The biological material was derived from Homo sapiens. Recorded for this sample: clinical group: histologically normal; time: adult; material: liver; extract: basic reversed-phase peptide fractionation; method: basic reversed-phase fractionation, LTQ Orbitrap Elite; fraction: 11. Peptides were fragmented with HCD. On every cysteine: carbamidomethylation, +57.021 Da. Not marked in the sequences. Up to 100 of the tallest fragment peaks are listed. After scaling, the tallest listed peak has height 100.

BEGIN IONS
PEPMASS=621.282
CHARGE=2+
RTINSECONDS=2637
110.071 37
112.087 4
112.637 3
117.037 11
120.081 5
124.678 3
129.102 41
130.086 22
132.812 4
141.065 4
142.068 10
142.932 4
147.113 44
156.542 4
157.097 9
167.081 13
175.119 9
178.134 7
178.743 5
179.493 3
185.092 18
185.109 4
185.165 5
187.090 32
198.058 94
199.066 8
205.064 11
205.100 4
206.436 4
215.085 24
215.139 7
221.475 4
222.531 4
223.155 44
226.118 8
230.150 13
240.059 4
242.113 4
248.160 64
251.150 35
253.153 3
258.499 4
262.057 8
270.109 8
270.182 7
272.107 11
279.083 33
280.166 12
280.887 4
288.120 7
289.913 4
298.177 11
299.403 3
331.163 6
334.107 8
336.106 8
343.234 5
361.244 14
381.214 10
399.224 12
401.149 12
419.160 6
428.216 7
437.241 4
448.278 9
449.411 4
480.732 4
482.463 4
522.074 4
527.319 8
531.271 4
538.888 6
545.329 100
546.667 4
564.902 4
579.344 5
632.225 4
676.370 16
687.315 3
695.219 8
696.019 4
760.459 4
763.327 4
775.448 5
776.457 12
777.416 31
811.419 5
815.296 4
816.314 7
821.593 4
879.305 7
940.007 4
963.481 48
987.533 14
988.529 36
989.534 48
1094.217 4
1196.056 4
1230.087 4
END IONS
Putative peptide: MM[Oxidation]GETMPSITK
Probability: 0.55
Other candidates: M[Oxidation]MGETMPSITK, probability 0.40
Same sequence; the site is what is uncertain.
From protein: Methylmalonate-semialdehyde/malonate-semialdehyde dehydrogenase [acylating], mitochondrial (ALDH6A1, Q02252); Protein's organism: Homo sapiens; Neutral mass: 1240.549 Da
Assignments for the first candidate:
mz,ion
147.113,y1
248.160,y2
361.244,y3
448.278,y4
545.329,y5
676.370,y6
777.416,y7
963.481,y9
279.083,b2
336.106,b3
129.102,y1-H2O
130.086,y1-NH3
230.150,y2-H2O
343.234,y3-H2O
527.319,y5-H2O
215.085,b2-CH4SO
272.107,b3-CH4SO
401.149,b4-CH4SO
270.109,GET-H2O internal
280.166,PSI-H2O internal
288.120,GET internal
298.177,PSI internal
334.107,M[Oxidation]GE internal
399.224,PSIT internal
419.160,GETM internal